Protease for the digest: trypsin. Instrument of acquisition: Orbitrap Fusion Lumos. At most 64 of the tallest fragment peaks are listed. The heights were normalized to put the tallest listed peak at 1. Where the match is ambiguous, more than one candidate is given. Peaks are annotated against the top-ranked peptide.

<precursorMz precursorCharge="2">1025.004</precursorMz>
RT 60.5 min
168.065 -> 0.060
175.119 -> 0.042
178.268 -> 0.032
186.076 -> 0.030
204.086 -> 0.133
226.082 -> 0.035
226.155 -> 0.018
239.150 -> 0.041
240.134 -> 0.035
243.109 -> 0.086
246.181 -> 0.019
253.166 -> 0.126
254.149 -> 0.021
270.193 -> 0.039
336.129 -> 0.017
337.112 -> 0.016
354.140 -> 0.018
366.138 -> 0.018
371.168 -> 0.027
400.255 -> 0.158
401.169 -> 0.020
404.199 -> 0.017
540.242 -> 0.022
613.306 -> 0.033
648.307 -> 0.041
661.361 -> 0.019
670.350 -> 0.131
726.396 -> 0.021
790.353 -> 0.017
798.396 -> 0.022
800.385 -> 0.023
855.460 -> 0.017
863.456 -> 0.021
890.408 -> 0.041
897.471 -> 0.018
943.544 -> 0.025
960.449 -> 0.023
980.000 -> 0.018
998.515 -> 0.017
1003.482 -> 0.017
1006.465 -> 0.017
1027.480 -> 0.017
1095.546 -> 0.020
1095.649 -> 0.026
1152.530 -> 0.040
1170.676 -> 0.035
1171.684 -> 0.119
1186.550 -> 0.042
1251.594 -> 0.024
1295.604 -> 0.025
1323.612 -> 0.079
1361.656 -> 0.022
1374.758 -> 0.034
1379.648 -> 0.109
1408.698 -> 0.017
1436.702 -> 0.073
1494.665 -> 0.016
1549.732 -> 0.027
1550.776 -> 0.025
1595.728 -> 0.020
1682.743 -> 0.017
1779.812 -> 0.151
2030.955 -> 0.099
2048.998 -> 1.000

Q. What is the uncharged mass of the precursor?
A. By the relation M = (m/z − 1.00728) × 2, M is 2047.993 Da.

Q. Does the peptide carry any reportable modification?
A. Yes (deamidation on N6 and carbamidomethylation on C10).

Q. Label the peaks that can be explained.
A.
- y1, 175.119
- b2-NH3, 253.166
- b2, 270.193
- int. PSTN(+0.98), 401.169
- y4, 613.306
- b6, 670.350
- y5, 726.396
- b7, 798.396
- b13²⁺, 800.385
- y6, 863.456
- y14²⁺, 890.408
- b8, 897.471
- y7-NH3, 1006.465
- y8, 1152.530
- b10, 1186.550
- y9, 1251.594
- b11, 1323.612
- y10-H2O, 1361.656
- y10, 1379.648
- a12, 1408.698
- b12, 1436.702
- y11, 1494.665
- y12, 1595.728
- y13, 1682.743
- y14, 1779.812
- precursor, 2048.998

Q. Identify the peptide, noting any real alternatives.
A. IRPSTN(+0.98)QVEC(+57.02)HLYFQR - 99%

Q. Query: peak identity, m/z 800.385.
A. Ion: b13²⁺. m/z: 800.385. Corresponds to the first 13 residues (IRPSTNQVECHLY), charge 2+.

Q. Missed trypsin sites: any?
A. No missed cleavages.

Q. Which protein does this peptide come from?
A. NADP-dependent oxidoreductase domain-containing protein (g.17069, A0A1B6GB61, Cuerna arida), residues 189 to 204 (other genes whose proteins hold it: 2).